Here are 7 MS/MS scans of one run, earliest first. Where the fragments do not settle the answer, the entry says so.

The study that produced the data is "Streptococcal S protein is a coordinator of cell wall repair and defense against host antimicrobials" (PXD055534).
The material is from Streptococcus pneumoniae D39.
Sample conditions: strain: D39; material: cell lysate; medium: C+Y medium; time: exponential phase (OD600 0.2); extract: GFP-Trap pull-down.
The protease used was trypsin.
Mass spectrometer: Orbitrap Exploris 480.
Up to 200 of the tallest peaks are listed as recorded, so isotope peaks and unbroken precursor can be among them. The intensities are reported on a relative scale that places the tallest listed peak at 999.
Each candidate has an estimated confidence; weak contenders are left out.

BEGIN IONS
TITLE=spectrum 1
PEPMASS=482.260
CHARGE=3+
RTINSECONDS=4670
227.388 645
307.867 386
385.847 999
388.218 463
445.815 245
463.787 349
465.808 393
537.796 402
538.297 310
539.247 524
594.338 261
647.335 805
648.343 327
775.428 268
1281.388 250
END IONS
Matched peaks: y5 at 647.335 | y6 at 775.428 | y6(2+) at 388.218 | y9(2+) at 537.796 | y10(2+) at 594.338 | b5-H2O at 539.247 | y9(2+) 13C at 538.297 | y5 13C at 648.343
Likeliest peptide: QEIADLKEELTR
Conf.: highly likely
Molecular formula: C61H105N17O23; Calculated monoisotopic mass: 1443.7569 Da; Neutral mass: 1443.758 Da

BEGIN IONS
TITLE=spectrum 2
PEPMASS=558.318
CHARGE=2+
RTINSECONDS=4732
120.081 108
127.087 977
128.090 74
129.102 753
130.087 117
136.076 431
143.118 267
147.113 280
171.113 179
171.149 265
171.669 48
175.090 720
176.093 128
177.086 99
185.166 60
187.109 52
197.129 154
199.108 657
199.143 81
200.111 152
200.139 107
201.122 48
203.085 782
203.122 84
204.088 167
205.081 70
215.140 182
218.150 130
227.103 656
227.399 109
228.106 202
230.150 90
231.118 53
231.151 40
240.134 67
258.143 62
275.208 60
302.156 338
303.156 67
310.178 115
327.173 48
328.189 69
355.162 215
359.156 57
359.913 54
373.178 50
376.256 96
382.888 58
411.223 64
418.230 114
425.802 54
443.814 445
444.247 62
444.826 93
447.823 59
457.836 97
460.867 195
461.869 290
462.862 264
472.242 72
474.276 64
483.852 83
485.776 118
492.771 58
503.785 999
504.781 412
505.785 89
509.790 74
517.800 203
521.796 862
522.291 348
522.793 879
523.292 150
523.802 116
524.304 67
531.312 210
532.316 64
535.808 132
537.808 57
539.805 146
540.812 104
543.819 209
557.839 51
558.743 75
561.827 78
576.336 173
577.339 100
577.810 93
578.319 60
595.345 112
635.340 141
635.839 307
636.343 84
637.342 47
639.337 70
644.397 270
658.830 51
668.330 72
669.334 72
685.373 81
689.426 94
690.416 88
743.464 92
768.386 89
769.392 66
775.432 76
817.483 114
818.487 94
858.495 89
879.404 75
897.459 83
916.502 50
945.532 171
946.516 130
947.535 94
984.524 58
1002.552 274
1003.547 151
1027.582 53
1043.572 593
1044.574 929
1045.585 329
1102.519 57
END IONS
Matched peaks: y1 at 147.113 | y2 at 218.150 | y4 at 418.230 | y5 at 531.312 | y6 at 644.397 | y7 at 743.464 | y8 at 858.495 | y9 at 945.532 | y10 at 1002.552 | b2 at 171.113 | b3 at 258.143 | b4 at 373.178 | b5 at 472.242 | y1-H2O at 129.102 | y1-NH3 at 130.087 | y2-H2O at 200.139 | y2-NH3 at 201.122 | y10-H2O at 984.524 | y10-H2O(2+) at 492.771 | b3-H2O at 240.134 | b4-H2O at 355.162 | a2 at 143.118 | a3 at 230.150 | a5 at 444.247 | y5 13C at 532.316 | y10 13C at 1003.547
Likeliest peptide: LGSDVLIAEAK
Conf.: highly likely
Molecular formula: C49H86N12O17; Calculated monoisotopic mass: 1114.6234 Da; Neutral mass: 1114.621 Da

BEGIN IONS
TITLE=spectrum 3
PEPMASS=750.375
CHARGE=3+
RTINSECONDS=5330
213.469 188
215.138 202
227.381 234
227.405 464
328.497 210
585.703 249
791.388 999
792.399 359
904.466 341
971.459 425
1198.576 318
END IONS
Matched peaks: y9 at 791.388 | y10 at 904.466 | b9 at 971.459 | b11 at 1198.576
Likeliest peptide: RNEELANSGINFIGTGVSGGEK
Conf.: about even
Neutral mass: 2248.103 Da

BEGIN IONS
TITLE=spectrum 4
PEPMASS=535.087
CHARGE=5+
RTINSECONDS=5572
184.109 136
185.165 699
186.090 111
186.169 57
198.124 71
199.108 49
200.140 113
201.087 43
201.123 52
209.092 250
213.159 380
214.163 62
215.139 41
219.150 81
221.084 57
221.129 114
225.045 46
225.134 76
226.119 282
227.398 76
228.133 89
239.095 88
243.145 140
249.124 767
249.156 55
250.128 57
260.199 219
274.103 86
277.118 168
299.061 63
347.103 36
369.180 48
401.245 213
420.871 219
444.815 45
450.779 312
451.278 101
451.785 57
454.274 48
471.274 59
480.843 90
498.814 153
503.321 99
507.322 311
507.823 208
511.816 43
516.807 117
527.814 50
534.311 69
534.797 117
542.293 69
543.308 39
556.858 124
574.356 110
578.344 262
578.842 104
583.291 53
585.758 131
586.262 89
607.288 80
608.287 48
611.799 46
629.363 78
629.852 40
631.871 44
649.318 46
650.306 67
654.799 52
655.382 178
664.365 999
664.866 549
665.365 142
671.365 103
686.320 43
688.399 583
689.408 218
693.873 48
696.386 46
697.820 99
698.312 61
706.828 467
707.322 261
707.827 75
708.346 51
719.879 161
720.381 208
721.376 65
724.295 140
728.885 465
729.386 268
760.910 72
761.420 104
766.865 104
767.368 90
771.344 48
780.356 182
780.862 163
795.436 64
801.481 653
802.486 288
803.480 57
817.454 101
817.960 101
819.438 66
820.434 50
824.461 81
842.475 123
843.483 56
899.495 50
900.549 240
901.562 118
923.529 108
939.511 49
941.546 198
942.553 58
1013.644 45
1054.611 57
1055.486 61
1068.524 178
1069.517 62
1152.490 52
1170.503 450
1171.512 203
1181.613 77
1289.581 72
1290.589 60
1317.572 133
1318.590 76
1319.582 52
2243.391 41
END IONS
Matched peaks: y4 at 503.321 | y5 at 574.356 | y6 at 688.399 | y7 at 801.481 | y7(2+) at 401.245 | y8 at 900.549 | y8(2+) at 450.779 | y9 at 1013.644 | y9(2+) at 507.322 | y10(2+) at 556.858 | y15(2+) at 824.461 | b2 at 243.145 | b4(2+) at 221.129 | b12(2+) at 649.318 | b13(2+) at 706.828 | b14(2+) at 780.356 | y6-NH3 at 671.365 | y9-NH3(2+) at 498.814 | b2-H2O at 225.134 | b2-NH3 at 226.119 | b11-H2O(2+) at 611.799 | b13-H2O(2+) at 697.820 | b13-NH3(2+) at 698.312 | b14-H2O(2+) at 771.344 | internal DTG at 274.103 | y8(2+) 13C at 451.278 | y9(2+) 13C at 507.823 | y6 13C at 689.408 | b14(2+) 13C at 780.862 | y7 13C at 802.486
Likeliest peptide: NKPTFTPHTDTGDFVIVINAEKVK
Conf.: almost certain
Molecular formula: C121H191N31O37; Calculated monoisotopic mass: 2670.4017 Da; Neutral mass: 2670.399 Da

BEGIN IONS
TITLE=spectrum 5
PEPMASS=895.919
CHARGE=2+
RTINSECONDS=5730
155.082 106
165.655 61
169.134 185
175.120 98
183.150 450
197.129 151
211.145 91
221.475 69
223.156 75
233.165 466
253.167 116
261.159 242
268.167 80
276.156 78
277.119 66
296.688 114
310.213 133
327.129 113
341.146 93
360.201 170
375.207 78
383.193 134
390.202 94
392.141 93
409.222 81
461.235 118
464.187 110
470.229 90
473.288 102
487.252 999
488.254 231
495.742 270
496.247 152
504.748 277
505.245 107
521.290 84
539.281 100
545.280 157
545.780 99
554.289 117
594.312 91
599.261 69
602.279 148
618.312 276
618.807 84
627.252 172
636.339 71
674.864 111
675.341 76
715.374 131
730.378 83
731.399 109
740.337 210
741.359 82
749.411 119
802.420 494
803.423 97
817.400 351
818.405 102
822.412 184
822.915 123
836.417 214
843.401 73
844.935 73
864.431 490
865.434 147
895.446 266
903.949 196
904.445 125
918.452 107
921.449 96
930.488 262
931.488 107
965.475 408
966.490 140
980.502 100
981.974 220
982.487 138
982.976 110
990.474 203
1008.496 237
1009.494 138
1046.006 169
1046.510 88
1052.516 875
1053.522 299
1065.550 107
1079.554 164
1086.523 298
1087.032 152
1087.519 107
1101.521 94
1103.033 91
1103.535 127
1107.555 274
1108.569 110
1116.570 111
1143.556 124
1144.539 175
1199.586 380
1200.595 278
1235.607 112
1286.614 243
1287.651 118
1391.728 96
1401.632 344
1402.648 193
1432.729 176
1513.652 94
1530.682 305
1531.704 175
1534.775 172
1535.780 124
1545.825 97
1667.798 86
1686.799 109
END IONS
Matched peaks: y1 at 175.120 | y3 at 360.201 | y4 at 473.288 | y6 at 715.374 | y7 at 802.420 | y8 at 965.475 | y9 at 1052.516 | y10 at 1199.586 | y11 at 1286.614 | y12 at 1401.632 | y13 at 1530.682 | b2 at 261.159 | b3 at 390.202 | y13-NH3 at 1513.652 | a2 at 233.165 | y7 13C at 803.423 | y9 13C at 1053.522 | y10 13C at 1200.595
Likeliest peptide: LFEDSFSYSNQLGQR
Conf.: almost certain
Molecular formula: C79H115N21O27; Calculated monoisotopic mass: 1789.8271 Da; Neutral mass: 1789.823 Da

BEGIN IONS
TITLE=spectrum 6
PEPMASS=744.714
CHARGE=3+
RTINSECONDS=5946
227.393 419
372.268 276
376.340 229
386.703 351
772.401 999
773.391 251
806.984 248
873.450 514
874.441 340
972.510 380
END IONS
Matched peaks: y7 at 772.401 | y7(2+) at 386.703 | y8 at 873.450 | y9 at 972.510
Likeliest peptide: GGAVGDQYVTVNVVTPTGLNDR
Conf.: about even
Neutral mass: 2231.120 Da

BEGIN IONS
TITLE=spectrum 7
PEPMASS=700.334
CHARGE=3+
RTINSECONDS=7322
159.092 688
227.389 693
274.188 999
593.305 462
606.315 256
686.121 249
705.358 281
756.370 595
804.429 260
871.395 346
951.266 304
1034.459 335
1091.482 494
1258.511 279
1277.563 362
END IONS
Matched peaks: y2 at 274.188 | y5 at 593.305 | y6 at 756.370 | y7 at 871.395 | y8 at 1034.459 | y9 at 1091.482 | y10 at 1277.563 | b6-H2O at 705.358 | b7-H2O at 804.429 | imm. W at 159.092
Likeliest peptide: EHLLETVWGYDYFGDVR
Conf.: highly likely
Molecular formula: C98H135N23O29; Calculated monoisotopic mass: 2097.9796 Da; Neutral mass: 2097.980 Da